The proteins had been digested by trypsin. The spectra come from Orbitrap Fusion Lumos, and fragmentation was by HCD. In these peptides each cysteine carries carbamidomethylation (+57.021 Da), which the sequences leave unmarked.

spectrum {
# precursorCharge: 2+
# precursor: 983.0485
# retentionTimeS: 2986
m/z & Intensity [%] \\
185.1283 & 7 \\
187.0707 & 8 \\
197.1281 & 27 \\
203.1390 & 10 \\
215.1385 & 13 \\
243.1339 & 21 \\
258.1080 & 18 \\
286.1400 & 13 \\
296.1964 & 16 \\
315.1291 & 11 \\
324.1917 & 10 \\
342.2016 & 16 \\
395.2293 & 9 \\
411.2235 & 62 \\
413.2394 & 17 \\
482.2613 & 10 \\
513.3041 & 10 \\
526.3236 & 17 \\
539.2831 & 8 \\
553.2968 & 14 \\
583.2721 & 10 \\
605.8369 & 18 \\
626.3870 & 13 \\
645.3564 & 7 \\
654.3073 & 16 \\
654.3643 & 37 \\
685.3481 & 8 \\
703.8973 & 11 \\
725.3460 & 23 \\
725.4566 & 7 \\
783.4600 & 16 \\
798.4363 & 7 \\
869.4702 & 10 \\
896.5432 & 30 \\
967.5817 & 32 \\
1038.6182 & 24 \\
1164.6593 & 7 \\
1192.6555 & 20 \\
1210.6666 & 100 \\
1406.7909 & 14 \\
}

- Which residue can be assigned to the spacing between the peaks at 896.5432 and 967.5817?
  Observed 71.0385, residue mass 71.0371, matched to alanine (A).

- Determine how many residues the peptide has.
  It contains 20 residues.

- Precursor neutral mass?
  1964.082 Da, i.e. (m/z − 1.00728) × 2.

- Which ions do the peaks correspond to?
  y2 = 203.1390; b2 = 243.1339; b3 = 342.2016; b4 = 413.2394; b5 = 526.3236; b7 = 783.4600; b8 = 896.5432; b9 = 967.5817; b10 = 1038.6182; b12 = 1210.6666; b12^2 = 605.8369; b13^2 = 654.3643; b14 = 1406.7909; b14^2 = 703.8973; y2-18 = 185.1283; b3-18 = 324.1917; b4-18 = 395.2293; b12-18 = 1192.6555; b13-18^2 = 645.3564; a2 = 215.1385; int. DA = 187.0707; int. PV = 197.1281; int. DAA = 258.1080; int. VDA = 286.1400; int. PVV = 296.1964; int. AAGD = 315.1291; int. DPVV = 411.2235; int. PVVDA = 482.2613; int. PVVDAA = 553.2968

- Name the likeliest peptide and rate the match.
  ELVALKEIAAGDPVVDAAIA (0.99)

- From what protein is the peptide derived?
  MICOS complex subunit MIC60 (CTHT_0073820, G0SHY5, Chaetomium thermophilum), residues 533 to 552.

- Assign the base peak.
  The ion observed at m/z 1210.6666 is b12. It represents the first 12 residues (ELVALKEIAAGD), charge 1+.

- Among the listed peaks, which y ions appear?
  y2.